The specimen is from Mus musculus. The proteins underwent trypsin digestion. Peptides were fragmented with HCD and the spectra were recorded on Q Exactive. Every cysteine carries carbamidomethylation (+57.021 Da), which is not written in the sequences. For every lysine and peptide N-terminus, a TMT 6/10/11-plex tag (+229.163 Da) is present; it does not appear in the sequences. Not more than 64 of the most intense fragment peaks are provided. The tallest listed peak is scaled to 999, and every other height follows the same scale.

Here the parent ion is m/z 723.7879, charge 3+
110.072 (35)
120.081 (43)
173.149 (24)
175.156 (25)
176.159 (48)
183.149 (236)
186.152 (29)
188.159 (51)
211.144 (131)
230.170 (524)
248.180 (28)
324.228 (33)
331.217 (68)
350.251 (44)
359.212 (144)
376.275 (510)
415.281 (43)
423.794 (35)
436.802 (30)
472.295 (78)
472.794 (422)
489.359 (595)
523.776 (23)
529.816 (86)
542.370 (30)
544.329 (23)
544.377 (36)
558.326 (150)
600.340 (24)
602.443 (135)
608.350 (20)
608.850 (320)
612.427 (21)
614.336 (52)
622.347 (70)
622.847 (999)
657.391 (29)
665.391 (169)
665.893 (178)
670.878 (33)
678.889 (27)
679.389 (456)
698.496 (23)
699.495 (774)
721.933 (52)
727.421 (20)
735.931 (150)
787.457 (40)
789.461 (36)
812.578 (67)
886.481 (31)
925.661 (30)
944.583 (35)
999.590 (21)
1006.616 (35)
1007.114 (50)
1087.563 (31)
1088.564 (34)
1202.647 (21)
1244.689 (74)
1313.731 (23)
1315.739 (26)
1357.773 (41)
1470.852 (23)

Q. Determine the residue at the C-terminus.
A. That is lysine (K).

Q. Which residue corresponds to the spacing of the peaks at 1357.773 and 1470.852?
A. Subtraction gives 113.079, which matches the residue mass of leucine or isoleucine (L/I) (113.084).

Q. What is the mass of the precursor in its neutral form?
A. Computed: 2168.342 Da. Method: (m/z − 1.00728) × 3.

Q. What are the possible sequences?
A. ELKDNGELLPILK, secure, 99%

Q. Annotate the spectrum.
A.
b7++: 622.85
y4: 699.50
y2: 489.36
tag ion: 230.17
y1: 376.28
b8++: 679.39
b4++: 472.79
int. LP-CO: 183.15
b6++: 558.33
b9++: 735.93
b1: 359.21
y3: 602.44
int. LP: 211.14
b5++: 529.82
b2: 472.30
b7: 1244.69
a1: 331.22
y5: 812.58
b7-NH3++: 614.34
y4++: 350.25
b3++: 415.28
b8: 1357.77
b4: 944.58
int. LLP: 324.23
b8-NH3++: 670.88
y6: 925.66
b9: 1470.85
b9-NH3++: 727.42

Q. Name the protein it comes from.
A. Glutaredoxin-3 (Glrx3, Q9CQM9), residues 322 to 334.

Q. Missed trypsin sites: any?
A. 1; cleavage was missed after K3.

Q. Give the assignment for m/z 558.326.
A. The signal at m/z 558.326 is annotated b6++: the first 6 residues (ELKDNG), charge 2+.